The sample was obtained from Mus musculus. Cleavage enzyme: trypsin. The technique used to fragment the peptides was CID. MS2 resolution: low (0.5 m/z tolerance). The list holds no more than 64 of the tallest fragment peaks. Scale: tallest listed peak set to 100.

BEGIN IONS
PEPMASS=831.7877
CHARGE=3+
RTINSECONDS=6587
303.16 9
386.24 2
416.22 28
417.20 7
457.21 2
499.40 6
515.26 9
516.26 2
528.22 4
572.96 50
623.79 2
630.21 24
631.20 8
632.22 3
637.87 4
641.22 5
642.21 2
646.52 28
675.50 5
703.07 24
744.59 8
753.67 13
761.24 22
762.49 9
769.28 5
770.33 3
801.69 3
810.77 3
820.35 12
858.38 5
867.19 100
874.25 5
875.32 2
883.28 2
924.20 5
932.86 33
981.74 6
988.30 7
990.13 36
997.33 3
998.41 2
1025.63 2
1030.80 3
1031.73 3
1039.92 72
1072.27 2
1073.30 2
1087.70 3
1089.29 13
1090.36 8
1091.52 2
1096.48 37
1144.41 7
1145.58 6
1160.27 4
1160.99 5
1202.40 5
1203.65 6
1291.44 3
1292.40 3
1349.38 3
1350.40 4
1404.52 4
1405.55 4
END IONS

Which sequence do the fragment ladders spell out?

The neutral mass is 2492.341 Da for the 3+ precursor at m/z 831.7877.

Reading from the C-terminal end, the y series starts at water plus a proton (19.018):
y2 303.16: +284.14 = a gap that fits F + H, or H + M(+15.99), or Q + R (order open)
y3 416.22: +113.06 = L/I
y4 515.26: +99.04 = V
y5 630.21: +114.95 = D
y6 761.24: +131.03 = M
y7 874.25: +113.01 = L/I
y8 988.30: +114.05 = N
y9 1089.29: +100.99 = T
y10 1202.40: +113.11 = L/I
Last y ion to whole peptide (MH+): 1290.95 = an unresolved gap

For the b series, read from the N-terminus and start from a proton (1.007):
b? 386.24: +385.23 = a gap that fits R, or G + V, after taking off the terminal +229.16 (order open)
b? 457.21: +70.97 = A
b? 528.22: +71.01 = A
b? 641.22: +113.00 = L/I
b? 769.28: +128.06 = Q
b? 883.28: +114.00 = N
b? 997.33: +114.05 = N
b? 1144.41: +147.08 = F
b? 1291.44: +147.03 = F
b? 1404.52: +113.08 = L/I

Partial sequence: (385.23 Da)AALQNNFFLTNLMDVL(284.14 Da). Leu and Ile weigh the same, so both are written L.

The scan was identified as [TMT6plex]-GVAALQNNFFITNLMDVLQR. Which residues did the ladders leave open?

- [TMT6plex]-GV: calculated 385.253, observed 385.23
- QR: calculated 284.160, observed 284.14
Calculated mass 2492.341 Da; observed 2492.341 Da.

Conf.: confident
Explained peaks:
303.16: y_2+
416.22: y_3+
515.26: y_4+
630.21: y_5+
761.24: y_6+
874.25: y_7+
988.30: y_8+
1089.29: y_9+
1202.40: y_10+
675.50: y_11++
386.24: b_2+
457.21: b_3+
528.22: b_4+
641.22: b_5+
769.28: b_6+
883.28: b_7+
997.33: b_8+
1144.41: b_9+
572.96: b_9++
1291.44: b_10+
646.52: b_10++
1404.52: b_11+
703.07: b_11++
753.67: b_12++
867.19: b_14++
932.86: b_15++
990.13: b_16++
1039.92: b_17++
1096.48: b_18++
744.59: b_12-H2O++
417.20: y_3+ iso1
516.26: y_4+ iso1
631.20: y_5+ iso1
642.21: b_5+ iso1
770.33: b_6+ iso1
875.32: y_7+ iso1
998.41: b_8+ iso1
1090.36: y_9+ iso1
1145.58: b_9+ iso1
1292.40: b_10+ iso1
1405.55: b_11+ iso1